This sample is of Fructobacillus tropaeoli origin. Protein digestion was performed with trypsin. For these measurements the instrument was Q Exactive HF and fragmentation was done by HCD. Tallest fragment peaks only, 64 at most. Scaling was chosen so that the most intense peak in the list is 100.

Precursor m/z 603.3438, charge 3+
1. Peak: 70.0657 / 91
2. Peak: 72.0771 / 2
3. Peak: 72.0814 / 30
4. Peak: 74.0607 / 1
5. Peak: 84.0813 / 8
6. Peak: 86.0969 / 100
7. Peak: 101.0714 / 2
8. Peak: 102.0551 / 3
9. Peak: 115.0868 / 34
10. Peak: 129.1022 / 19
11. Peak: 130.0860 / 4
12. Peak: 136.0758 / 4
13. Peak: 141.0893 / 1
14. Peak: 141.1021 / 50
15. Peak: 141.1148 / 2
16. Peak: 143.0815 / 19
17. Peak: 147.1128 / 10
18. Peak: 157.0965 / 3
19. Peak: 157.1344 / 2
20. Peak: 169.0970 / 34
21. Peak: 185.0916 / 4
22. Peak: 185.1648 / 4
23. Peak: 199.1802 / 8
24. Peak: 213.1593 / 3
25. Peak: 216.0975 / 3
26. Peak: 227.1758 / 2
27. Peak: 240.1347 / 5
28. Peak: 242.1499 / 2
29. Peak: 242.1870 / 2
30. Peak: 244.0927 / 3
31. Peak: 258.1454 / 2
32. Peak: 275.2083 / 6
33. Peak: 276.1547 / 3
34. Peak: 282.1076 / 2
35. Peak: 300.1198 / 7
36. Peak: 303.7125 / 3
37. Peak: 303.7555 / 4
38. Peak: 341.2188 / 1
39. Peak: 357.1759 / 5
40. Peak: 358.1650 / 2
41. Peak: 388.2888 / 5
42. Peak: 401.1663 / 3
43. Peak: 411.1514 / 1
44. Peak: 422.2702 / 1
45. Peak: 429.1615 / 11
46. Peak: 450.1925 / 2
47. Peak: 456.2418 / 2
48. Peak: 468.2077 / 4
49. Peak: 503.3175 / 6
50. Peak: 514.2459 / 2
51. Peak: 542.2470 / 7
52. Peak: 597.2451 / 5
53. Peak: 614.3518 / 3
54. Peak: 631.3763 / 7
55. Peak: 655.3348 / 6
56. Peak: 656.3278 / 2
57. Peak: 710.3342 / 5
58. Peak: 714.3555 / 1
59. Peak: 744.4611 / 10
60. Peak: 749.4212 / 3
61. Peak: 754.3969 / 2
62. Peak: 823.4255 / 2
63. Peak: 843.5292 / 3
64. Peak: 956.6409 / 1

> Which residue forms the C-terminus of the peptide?
Lysine, symbol K.

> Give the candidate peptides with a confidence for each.
AAPAPSDELLVLQDIKK (0.99)

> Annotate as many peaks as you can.
86.0969 (imm L/I), 70.0657 (imm P), 141.1021 (internal AP-CO), 169.0970 (internal AP), 115.0868 (a2+), 72.0814 (imm V), 143.0815 (b2+), 129.1022 (y1-H2O+), 429.1615 (internal PSDE), 147.1128 (y1+), 744.4611 (y6+), 199.1802 (internal LL-CO), 84.0813 (imm K-NH3), 631.3763 (y5+), 300.1198 (internal PSD), 542.2470 (internal PSDEL), 275.2083 (y2+), 503.3175 (y4+), 240.1347 (b3+), 357.1759 (internal LQD), 388.2888 (y3+), 130.0860 (y1-NH3+), 185.0916 (internal PS), 468.2077 (internal PAPSD), 185.1648 (internal LV-CO), 843.5292 (y7+), 157.0965 (internal PS-CO), 216.0975 (internal QD-CO), 213.1593 (internal LV), 102.0551 (imm E), 244.0927 (internal QD), 614.3518 (y5-NH3+), 749.4212 (y13++), 456.2418 (internal VLQD), 282.1076 (internal PSD-H2O), 227.1758 (internal LL), 242.1499 (internal LQ), 101.0714 (imm Q), 242.1870 (internal IK), 341.2188 (internal VLQ), 74.0607 (y1++), 422.2702 (y7++)

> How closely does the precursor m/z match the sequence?
With a calculated m/z of 603.3436, the error comes to +0.3 ppm.

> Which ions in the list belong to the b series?
b2 and b3.

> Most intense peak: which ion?
At m/z 86.0969 the ion is imm L/I, which denotes the immonium ion of leucine or isoleucine.

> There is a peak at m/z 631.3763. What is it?
m/z 631.3763 = y5+; the last 5 residues (QDIKK), charge 1+.